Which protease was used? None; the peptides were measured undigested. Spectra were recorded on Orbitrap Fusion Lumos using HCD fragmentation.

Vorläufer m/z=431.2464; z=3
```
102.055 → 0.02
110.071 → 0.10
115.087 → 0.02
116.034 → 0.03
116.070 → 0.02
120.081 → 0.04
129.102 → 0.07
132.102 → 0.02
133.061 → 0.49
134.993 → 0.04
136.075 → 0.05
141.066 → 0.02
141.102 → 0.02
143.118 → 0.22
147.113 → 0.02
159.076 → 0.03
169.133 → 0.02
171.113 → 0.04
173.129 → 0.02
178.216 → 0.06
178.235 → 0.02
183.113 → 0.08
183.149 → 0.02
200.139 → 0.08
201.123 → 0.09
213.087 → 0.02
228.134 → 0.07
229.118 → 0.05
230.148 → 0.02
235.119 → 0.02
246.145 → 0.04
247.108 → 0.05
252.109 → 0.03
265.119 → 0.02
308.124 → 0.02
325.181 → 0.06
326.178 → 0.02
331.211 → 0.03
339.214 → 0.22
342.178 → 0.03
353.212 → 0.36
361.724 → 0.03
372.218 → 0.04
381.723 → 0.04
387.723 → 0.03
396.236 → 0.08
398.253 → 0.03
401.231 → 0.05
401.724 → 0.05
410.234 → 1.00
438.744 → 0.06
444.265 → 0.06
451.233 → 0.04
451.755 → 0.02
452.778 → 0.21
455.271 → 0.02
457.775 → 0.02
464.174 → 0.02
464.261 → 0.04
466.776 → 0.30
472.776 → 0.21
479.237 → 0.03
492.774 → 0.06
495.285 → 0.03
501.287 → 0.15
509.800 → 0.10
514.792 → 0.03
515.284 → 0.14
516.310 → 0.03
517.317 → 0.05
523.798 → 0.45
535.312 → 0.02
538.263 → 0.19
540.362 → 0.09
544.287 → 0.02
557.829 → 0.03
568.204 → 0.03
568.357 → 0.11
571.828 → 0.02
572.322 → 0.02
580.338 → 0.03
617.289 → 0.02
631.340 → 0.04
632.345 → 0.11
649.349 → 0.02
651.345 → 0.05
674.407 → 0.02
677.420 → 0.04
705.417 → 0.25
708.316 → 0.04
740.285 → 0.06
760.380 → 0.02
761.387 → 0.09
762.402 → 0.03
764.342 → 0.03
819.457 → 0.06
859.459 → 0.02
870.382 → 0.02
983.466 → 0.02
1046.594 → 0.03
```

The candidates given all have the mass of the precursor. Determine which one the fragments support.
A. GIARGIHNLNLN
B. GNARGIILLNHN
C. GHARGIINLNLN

A, GIARGIHNLNLN. Matched b and y ions stand at 14 for A, 3 for B and 10 for C.

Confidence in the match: 0.99
Peaks accounted for: 110.071 Imm-H, 116.034 y1-NH3, 133.061 y1, 143.118 a2, 171.113 b2, 228.134 y2-H2O, 229.118 y2-NH3, 246.145 y2, 252.109 int. HN, 342.178 y3-H2O, 353.212 b7 2+, 398.253 b4, 401.231 b8-H2O 2+, 401.724 b8-NH3 2+, 410.234 b8 2+, 455.271 b5, 457.775 b9-H2O 2+, 466.776 b9 2+, 479.237 int. HNLN, 514.792 b10-H2O 2+, 515.284 b10-NH3 2+, 523.798 b10 2+, 540.362 a6, 568.357 b6, 571.828 b11-NH3 2+, 580.338 b11 2+, 677.420 a7, 705.417 b7, 819.457 b8, 1046.594 b10